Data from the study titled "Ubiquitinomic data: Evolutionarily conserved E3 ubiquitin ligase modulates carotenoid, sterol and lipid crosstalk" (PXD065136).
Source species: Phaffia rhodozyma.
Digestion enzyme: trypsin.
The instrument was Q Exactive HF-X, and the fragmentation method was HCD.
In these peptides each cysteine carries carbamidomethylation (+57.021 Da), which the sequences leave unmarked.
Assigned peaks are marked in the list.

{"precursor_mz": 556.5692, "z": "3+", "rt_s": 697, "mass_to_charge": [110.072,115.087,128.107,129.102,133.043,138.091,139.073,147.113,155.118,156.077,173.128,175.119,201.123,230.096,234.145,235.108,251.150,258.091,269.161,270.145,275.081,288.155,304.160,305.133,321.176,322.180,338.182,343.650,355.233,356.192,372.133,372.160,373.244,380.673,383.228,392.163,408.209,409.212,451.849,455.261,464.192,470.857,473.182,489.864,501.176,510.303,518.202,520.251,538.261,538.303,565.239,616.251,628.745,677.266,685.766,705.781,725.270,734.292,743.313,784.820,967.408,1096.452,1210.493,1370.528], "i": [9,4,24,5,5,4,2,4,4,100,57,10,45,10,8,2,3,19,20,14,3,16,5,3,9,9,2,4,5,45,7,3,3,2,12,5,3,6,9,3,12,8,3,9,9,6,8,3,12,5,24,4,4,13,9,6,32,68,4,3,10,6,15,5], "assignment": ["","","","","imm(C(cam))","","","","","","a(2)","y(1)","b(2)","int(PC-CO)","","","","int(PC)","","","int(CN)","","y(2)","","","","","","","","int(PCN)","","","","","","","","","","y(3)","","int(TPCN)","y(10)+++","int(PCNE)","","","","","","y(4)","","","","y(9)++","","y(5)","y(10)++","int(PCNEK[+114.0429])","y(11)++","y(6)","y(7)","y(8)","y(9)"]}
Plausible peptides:
1. VTPCNEK[+114.0429]CTCER | 0.99
PTMs: a diglycine remnant of ubiquitin on K7; Calculated monoisotopic mass: 1666.6862 Da; Precursor error: -0.2 ppm; Explained intensity: 47%; Protein: Uncharacterized protein (A0A0F7SS99); Residues: 54-65; Taxon: Phaffia rhodozyma; Order not fixed by the main ion series: none